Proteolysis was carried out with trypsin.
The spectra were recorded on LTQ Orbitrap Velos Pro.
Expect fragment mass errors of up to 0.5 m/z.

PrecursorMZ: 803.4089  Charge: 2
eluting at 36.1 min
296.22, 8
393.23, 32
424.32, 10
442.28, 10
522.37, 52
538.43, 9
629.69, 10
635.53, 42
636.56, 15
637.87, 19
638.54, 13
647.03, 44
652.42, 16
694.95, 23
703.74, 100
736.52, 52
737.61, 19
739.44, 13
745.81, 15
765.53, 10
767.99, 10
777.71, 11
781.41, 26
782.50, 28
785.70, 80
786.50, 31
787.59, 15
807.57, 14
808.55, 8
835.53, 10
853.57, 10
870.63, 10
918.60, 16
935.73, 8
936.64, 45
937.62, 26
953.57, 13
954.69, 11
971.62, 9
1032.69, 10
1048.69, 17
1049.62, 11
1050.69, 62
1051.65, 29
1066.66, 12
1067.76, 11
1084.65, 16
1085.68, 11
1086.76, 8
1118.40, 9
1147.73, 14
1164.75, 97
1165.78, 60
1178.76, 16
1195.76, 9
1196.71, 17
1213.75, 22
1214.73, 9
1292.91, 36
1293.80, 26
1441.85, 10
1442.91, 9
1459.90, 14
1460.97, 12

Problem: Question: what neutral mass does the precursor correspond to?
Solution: 1604.803 Da = 2 × (m/z − 1.00728).

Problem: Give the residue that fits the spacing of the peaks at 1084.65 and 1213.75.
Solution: Subtraction gives 129.10, which matches the residue mass of glutamate (E) (129.04).

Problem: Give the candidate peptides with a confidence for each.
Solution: EALQNNEATLEFVK
Match probability: 99%

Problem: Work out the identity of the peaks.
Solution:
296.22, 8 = b3-H2O
393.23, 32 = y3
424.32, 10 = b4-H2O
442.28, 10 = b4
522.37, 52 = y4
538.43, 9 = b5-H2O
629.69, 10 = unassigned
635.53, 42 = y5
636.56, 15 = y5 isotope
637.87, 19 = unassigned
638.54, 13 = unassigned
647.03, 44 = y11 2+
652.42, 16 = b6-H2O
694.95, 23 = unassigned
703.74, 100 = y12 2+
736.52, 52 = y6
737.61, 19 = y6 isotope
739.44, 13 = unassigned
745.81, 15 = unassigned
765.53, 10 = unassigned
767.99, 10 = unassigned
777.71, 11 = unassigned
781.41, 26 = b7-H2O
782.50, 28 = b7-NH3
785.70, 80 = unassigned
786.50, 31 = unassigned
787.59, 15 = unassigned
807.57, 14 = y7
808.55, 8 = y7 isotope
835.53, 10 = unassigned
853.57, 10 = b8-NH3
870.63, 10 = b8
918.60, 16 = y8-H2O
935.73, 8 = unassigned
936.64, 45 = y8
937.62, 26 = y8 isotope
953.57, 13 = b9-H2O
954.69, 11 = unassigned
971.62, 9 = b9
1032.69, 10 = y9-H2O
1048.69, 17 = unassigned
1049.62, 11 = unassigned
1050.69, 62 = y9
1051.65, 29 = y9 isotope
1066.66, 12 = b10-H2O
1067.76, 11 = unassigned
1084.65, 16 = b10
1085.68, 11 = b10 isotope
1086.76, 8 = unassigned
1118.40, 9 = unassigned
1147.73, 14 = y10-NH3
1164.75, 97 = y10
1165.78, 60 = y10 isotope
1178.76, 16 = unassigned
1195.76, 9 = b11-H2O
1196.71, 17 = b11-NH3
1213.75, 22 = b11
1214.73, 9 = b11 isotope
1292.91, 36 = y11
1293.80, 26 = y11 isotope
1441.85, 10 = b13-H2O
1442.91, 9 = b13-H2O isotope
1459.90, 14 = b13 or y13-NH3
1460.97, 12 = unassigned

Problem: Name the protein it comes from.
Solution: Small ribosomal subunit protein uS4 (rpsD, Q6MTW7, Mycoplasma mycoides), residues 157 to 170.